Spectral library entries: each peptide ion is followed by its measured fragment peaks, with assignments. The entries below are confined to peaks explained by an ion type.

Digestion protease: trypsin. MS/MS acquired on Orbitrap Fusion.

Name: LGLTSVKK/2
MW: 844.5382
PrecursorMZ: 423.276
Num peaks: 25
129.10 649 y(1)-H2O
130.09 236 y(1)-NH3
143.12 182 a(2)
147.11 410 y(1)
171.11 302 b(2)
187.14 70 int(LT-CO)
197.13 44 int(LT-H2O)
215.14 85 int(LT)
228.17 67 int(VK)
257.20 42 y(2)-H2O
272.16 49 int(GLT)
275.21 219 y(2)
284.20 46 b(3)
338.22 182 y(6)++
357.73 46 y(7)-H2O++
366.73 180 y(7)++
374.28 67 y(3)
385.25 38 b(4)
414.27 58 p-H2O++
461.31 292 y(4)
544.34 37 y(5)-H2O
562.36 669 y(5)
675.44 317 y(6)
714.45 79 y(7)-H2O
732.46 999 y(7)
Confidence in the match: confident, 99%

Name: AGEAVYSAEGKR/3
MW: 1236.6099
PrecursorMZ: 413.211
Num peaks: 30
129.06 220 b(2)
136.07 443 imm(Y)
141.06 60 int(SA-H2O)
143.12 221 int(AV-CO)
159.08 107 int(SA)
171.11 86 int(AV)
173.09 48 int(EA-CO)
175.12 267 y(1)
186.12 132 int(GK)
187.07 219 int(GE)
201.09 146 int(EA)
223.11 69 int(YS-CO)
235.14 155 int(VY-CO)
251.10 58 int(YS)
258.11 391 b(3)
263.14 52 int(VY)
324.18 170 y(6)++
360.23 189 y(3)
396.70 72 y(7)-H2O++
405.71 517 y(7)++
455.24 125 y(8)++
489.28 219 y(4)
490.76 160 y(9)++
560.32 339 y(5)
583.79 97 y(11)++
647.35 857 y(6)
678.31 60 b(7)
810.41 999 y(7)
909.48 122 y(8)
980.50 67 y(9)
Confidence in the match: confident, 99%

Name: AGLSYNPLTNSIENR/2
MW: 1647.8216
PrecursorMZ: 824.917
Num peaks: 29
136.07 98 imm(Y)
175.12 37 y(1)
201.12 31 int(LS)
223.11 31 int(SY-CO)
242.15 43 b(3)
251.10 29 int(SY)
278.11 28 int(YN)
289.16 65 y(2)
311.17 62 b(4)-H2O
329.18 53 b(4)
365.14 32 int(SYN)
418.20 68 y(3)
474.24 30 b(5)-H2O
522.28 111 y(9)++
531.29 28 y(4)
579.30 31 y(10)++
588.28 44 b(6)-H2O
589.26 82 b(6)-NH3
606.29 47 b(6)
618.32 64 y(5)
732.36 146 y(6)
833.41 205 y(7)
946.49 70 y(8)
1026.52 74 y(9)-NH3
1043.55 999 y(9)
1140.57 33 y(10)-NH3
1157.59 285 y(10)
1320.65 108 y(11)
1407.68 36 y(12)
Confidence in the match: confident, 99%